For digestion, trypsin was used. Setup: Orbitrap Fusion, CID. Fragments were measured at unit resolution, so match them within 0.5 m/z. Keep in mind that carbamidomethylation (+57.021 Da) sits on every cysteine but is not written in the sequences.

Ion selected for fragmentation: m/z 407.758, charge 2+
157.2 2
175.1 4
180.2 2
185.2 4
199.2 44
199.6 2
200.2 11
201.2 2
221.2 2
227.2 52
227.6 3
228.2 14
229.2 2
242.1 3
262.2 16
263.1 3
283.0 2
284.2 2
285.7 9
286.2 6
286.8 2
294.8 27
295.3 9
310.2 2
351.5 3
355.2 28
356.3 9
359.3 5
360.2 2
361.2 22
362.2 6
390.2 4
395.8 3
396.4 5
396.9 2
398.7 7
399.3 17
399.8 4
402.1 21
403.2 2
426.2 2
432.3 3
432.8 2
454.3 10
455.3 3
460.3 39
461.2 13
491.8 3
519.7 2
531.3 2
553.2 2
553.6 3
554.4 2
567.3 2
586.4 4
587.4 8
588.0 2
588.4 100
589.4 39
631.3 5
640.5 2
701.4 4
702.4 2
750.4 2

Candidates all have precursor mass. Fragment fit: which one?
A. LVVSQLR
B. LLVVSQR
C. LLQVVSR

Answer: C
The matched b and y ions number 5 for A, 8 for B and 13 for C.

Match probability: 0.99
Explained peaks: y(1) (175.1), y(2) (262.2), y(3) (361.2), y(4) (460.3), y(5) (588.4), y(5)^2+ (294.8), y(6) (701.4), b(2) (227.2), b(3) (355.2), b(4) (454.3), b(6) (640.5), y(1)-H2O (157.2), y(5)-H2O^2+ (285.7), a(2) (199.2), b(3) M+1 (356.3), y(3) M+1 (362.2), b(4) M+1 (455.3), y(4) M+1 (461.2), y(5) M+1 (589.4)